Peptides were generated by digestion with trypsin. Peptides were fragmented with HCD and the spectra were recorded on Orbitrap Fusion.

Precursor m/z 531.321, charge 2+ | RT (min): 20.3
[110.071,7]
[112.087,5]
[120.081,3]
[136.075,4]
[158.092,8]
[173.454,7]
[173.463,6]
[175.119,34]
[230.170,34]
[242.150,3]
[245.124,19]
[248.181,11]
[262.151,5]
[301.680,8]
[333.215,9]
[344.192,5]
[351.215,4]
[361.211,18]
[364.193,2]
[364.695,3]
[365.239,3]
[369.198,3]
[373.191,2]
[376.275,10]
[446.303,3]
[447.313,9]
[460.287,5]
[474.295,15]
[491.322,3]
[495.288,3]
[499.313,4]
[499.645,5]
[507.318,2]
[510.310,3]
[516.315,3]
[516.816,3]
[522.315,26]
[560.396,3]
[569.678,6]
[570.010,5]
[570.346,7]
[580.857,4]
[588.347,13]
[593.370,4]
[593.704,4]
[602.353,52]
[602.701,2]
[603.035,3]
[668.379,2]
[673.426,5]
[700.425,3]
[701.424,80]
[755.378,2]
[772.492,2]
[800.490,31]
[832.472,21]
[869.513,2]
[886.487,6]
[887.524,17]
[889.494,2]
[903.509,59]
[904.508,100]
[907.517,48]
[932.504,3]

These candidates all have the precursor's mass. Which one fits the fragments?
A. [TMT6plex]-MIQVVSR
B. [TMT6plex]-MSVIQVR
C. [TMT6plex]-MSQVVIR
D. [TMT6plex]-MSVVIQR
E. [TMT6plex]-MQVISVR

[TMT6plex]-MIQVVSR, candidate A. b and y ions matched in the spectrum: 11 for A, 5 for B, 5 for C, 5 for D and 7 for E.

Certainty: firm
Ion assignments: y1 at 175.119, y2 at 262.151, y4 at 460.287, y5 at 588.347, y6 2+ at 351.215, b1 at 361.211, b2 at 474.295, b3 at 602.353, b4 at 701.424, b5 at 800.490, b6 at 887.524, y1-NH3 at 158.092, y2-NH3 at 245.124, y3-NH3 at 344.192, b6-H2O at 869.513, a1 at 333.215, a2 at 446.303, a4 at 673.426, a5 at 772.492, parent-H2O 2+ at 522.315, int. IQ at 242.150, imm R-NH3 at 112.087, whole tag at 230.170